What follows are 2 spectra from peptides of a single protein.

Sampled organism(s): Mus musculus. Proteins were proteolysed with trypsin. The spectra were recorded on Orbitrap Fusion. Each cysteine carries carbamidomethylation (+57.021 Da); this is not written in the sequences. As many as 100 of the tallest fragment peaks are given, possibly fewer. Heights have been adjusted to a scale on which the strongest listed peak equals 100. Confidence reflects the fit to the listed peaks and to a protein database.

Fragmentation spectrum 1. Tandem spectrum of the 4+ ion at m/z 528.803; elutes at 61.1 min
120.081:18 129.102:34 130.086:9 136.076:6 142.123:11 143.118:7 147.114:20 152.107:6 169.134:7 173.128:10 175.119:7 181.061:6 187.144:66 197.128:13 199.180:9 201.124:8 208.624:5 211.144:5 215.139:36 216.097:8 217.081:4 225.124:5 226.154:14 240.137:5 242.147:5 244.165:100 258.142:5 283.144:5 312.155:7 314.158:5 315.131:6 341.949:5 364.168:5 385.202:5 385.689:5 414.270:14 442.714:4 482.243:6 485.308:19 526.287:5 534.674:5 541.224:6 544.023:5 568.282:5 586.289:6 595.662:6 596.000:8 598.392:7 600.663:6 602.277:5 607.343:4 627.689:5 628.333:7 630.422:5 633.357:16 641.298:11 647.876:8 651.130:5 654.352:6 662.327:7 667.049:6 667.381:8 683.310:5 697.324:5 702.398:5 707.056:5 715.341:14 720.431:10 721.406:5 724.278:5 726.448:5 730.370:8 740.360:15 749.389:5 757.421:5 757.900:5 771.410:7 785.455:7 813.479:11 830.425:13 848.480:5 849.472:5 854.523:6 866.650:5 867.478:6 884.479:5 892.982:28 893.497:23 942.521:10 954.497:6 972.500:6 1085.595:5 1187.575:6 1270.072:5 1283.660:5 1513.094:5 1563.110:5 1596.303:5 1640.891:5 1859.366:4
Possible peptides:
1. LTLSEEKQKLESQLAGIPK 0.99
Assignments: 129.102 (y1-H2O), 130.086 (y1-NH3), 147.114 (y1), 173.128 (internal LS-CO), 187.144 (a2), 197.128 (b2-H2O), 201.124 (internal LS), 211.144 (internal IP), 215.139 (b2), 216.097 (internal SQ), 217.081 (internal SE), 226.154 (y2-H2O), 242.147 (internal QL), 244.165 (y2), 414.270 (y4), 485.308 (y5), 526.287 (b5-H2O), 595.662 (y16³⁺), 596.000 (y16³⁺+i), 598.392 (y6), 633.357 (y17³⁺), 647.876 (y12-NH3²⁺), 720.431 (y13²⁺), 726.448 (y7), 749.389 (b13-NH3²⁺), 757.900 (b13²⁺), 813.479 (y8), 849.472 (y15²⁺), 884.479 (y16-NH3²⁺), 892.982 (y16²⁺), 942.521 (y9)

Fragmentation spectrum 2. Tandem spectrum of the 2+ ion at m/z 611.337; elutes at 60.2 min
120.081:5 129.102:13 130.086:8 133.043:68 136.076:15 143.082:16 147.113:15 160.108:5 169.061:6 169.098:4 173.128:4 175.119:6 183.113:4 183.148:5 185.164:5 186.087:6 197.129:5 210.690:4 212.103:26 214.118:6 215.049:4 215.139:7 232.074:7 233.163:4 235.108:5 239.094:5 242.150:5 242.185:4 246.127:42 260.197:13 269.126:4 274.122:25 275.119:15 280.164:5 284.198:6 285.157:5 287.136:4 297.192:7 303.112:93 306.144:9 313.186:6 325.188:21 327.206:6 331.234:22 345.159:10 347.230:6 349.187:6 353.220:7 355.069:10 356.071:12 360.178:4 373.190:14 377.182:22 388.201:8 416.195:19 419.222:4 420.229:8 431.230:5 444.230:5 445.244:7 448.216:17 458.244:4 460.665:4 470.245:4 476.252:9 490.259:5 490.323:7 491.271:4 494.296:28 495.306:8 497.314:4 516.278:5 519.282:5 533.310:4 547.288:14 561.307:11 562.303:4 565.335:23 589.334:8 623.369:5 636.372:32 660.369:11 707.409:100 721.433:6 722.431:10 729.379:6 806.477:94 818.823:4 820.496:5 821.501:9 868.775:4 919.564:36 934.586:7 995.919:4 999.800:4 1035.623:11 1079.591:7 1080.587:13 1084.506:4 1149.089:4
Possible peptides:
1. AACLVAAAYALK 0.99
Assignments: 129.102 (y1-H2O), 130.086 (y1-NH3), 133.043 (Imm-C(cam)), 136.076 (Imm-Y), 143.082 (b2), 147.113 (y1), 214.118 (internal AAA), 232.074 (internal AC), 235.108 (internal AY), 242.150 (internal VAA), 242.185 (y2-H2O), 246.127 (internal CL-CO), 260.197 (y2), 274.122 (internal CL), 275.119 (a3), 284.198 (internal LVA), 303.112 (b3), 306.144 (internal AAY), 313.186 (internal VAAA), 331.234 (y3), 345.159 (internal ACL), 373.190 (internal CLV), 377.182 (internal AAAY), 388.201 (a4), 416.195 (b4), 444.230 (internal ACLV), 494.296 (y4), 565.335 (y5), 636.372 (y6), 707.409 (y7), 806.477 (y8), 919.564 (y9), 1079.591 (y10)

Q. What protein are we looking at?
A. ATP-binding cassette sub-family D member 2 (Abcd2, Q61285).

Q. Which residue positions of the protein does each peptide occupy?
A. AACLVAAAYALK (23-34), LTLSEEKQKLESQLAGIPK (695-713).

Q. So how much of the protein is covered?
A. In residues: 31 of 741, or 4%.